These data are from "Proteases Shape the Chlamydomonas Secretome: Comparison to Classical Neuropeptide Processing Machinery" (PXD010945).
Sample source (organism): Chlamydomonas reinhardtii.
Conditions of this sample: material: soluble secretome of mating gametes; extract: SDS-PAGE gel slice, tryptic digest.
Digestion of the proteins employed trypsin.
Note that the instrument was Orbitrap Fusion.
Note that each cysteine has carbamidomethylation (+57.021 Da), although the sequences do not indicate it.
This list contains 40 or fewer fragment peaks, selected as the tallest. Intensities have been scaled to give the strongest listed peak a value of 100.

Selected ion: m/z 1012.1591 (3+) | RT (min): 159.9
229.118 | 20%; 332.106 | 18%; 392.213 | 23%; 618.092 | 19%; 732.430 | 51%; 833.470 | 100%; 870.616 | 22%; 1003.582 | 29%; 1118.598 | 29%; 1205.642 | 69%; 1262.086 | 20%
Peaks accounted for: y4 (392.21), y8 (732.43), y9 (833.47), y11 (1003.58), y12 (1118.60), y13 (1205.64), b2 (229.12), internal TDD (332.11)
Interpretation: DLEPFM[Oxidation]QLFTDDVYVSDGITGAVIASSK (fairly confident, 90%)
Formula: C135H208N30O47S | Theoretical neutral mass: 3033.4529 Da | Explained intensity: 85% | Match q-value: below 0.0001 | Source protein: Uncharacterized protein (CHLRE_07g331750v5, A8IGZ3) | Location: 23-50 | Order not shown by the fragments: D1-L2, E3-V15, G18-I19, G21-I24, A25-K28